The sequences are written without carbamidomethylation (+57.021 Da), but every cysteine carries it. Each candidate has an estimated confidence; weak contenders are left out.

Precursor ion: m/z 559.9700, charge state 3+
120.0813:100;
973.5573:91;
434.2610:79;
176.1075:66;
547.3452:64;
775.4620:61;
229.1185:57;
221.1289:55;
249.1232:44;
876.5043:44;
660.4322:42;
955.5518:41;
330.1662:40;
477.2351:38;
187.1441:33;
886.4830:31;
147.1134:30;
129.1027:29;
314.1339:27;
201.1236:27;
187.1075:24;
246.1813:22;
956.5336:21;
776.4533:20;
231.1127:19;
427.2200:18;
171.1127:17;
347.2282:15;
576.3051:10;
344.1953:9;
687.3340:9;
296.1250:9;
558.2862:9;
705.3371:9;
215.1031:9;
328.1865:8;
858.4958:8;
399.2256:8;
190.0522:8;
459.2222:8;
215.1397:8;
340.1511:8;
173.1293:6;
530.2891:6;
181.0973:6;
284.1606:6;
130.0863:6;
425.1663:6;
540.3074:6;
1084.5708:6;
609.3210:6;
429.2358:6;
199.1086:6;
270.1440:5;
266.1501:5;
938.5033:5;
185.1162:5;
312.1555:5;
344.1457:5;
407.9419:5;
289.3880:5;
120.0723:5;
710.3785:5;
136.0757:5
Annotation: 147.1134 -> y(1); 246.1813 -> y(2); 347.2282 -> y(3); 434.2610 -> y(4); 547.3452 -> y(5); 660.4322 -> y(6); 775.4620 -> y(7); 876.5043 -> y(8); 973.5573 -> y(9); 249.1232 -> b(2); 477.2351 -> b(4); 576.3051 -> b(5); 129.1027 -> y(1)-H2O; 130.0863 -> y(1)-NH3; 858.4958 -> y(8)-H2O; 955.5518 -> y(9)-H2O; 956.5336 -> y(9)-NH3; 231.1127 -> b(2)-H2O; 344.1953 -> b(3)-H2O; 459.2222 -> b(4)-H2O; 558.2862 -> b(5)-H2O; 687.3340 -> b(6)-H2O; 221.1289 -> a(2); 171.1127 -> int PT-CO; 173.1293 -> int IS-CO; 181.0973 -> int PT-H2O; 187.1075 -> int DV-CO; 187.1441 -> int TL-CO; 199.1086 -> int PT; 201.1236 -> int IS; 215.1031 -> int DV; 215.1397 -> int TL; 229.1185 -> int LD; 296.1250 -> int PTD-H2O; 312.1555 -> int TLD-H2O; 314.1339 -> int PTD; 328.1865 -> int LDV; 330.1662 -> int TLD; 344.1457 -> int DVE; 427.2200 -> int VEPT; 429.2358 -> int TLDV; 540.3074 -> int PTDLI; 120.0813 -> imm(F)
Hits:
* FTLDVEPTDLISTVK (prob. 99%)
Modified residues: none
Molecular formula: C76H124N16O26
Monoisotopic mass: 1676.8873 Da
Precursor error: +0.5 ppm
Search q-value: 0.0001
Neutral mass: 1676.888 Da

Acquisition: Organism(s): Verticillium dahliae JR2. Sample details: strain: JR2; material: mycelium; medium: potato dextrose medium; time: 72 h growth; extract: GFP-Trap affinity pull-down. Cleavage enzyme: trypsin. The instrument was Q Exactive HF. Note that fragments of known charge are reported as if singly charged.